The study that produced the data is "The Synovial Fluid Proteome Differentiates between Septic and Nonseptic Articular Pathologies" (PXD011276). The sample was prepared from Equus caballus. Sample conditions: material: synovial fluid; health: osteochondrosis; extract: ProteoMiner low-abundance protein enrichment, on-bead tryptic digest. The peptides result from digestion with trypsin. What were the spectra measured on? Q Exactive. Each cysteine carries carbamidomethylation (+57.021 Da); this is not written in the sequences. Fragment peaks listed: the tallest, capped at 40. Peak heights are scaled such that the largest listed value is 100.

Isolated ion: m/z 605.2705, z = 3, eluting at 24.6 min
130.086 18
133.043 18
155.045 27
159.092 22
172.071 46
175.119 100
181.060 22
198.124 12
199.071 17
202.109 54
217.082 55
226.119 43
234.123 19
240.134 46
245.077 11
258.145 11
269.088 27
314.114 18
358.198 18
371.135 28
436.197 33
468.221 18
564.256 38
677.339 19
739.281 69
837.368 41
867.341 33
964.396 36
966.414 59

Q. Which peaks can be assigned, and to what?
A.
y(1) 175.119
y(7) 966.414
int. SE 217.082
int. EK-18 240.134
b(2) 172.071
y(6) 837.368
y(4) 564.256
y(3) 436.197
b(3)-17 269.088
b(2)-17 155.045
y(5) 677.339
Imm-C(cam) 133.043
int. SE-18 199.071
int. EK 258.145

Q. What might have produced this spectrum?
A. GNNFASEKECLQTCR
Match probability: 99%

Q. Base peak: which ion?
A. m/z: 175.119 | Ion: y(1) | Description: the last residue (R), charge 1+

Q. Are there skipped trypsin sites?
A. 1, after K8.